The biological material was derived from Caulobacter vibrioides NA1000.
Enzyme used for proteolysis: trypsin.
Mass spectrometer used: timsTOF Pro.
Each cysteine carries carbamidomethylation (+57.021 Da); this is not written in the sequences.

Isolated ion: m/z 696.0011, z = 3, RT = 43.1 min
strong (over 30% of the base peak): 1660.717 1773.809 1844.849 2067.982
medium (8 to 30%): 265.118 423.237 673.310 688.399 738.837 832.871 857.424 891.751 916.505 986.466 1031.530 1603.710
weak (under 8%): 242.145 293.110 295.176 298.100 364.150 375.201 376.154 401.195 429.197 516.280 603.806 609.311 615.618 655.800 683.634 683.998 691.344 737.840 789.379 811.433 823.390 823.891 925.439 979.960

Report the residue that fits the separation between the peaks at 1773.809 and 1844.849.
The separation is 71.040, consistent with alanine (A) at residue mass 71.037.

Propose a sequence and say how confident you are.
  QIALGEEIMDEYRDTFR	0.99

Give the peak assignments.
b2 at 242.145, int(EY-CO) at 265.118, int(EY) at 293.110, b3-H2O at 295.176, int(DTF) at 364.150, y3 at 423.237, int(LGEE) at 429.197, y15 3+ at 615.618, y10 2+ at 673.310, y11 2+ at 737.840, b14-H2O 2+ at 823.390, b14-H2O 2+ iso1 at 823.891, y6 at 857.424, y7 at 986.466, y12 at 1603.710, y13 at 1660.717, y14 at 1773.809, y15 at 1844.849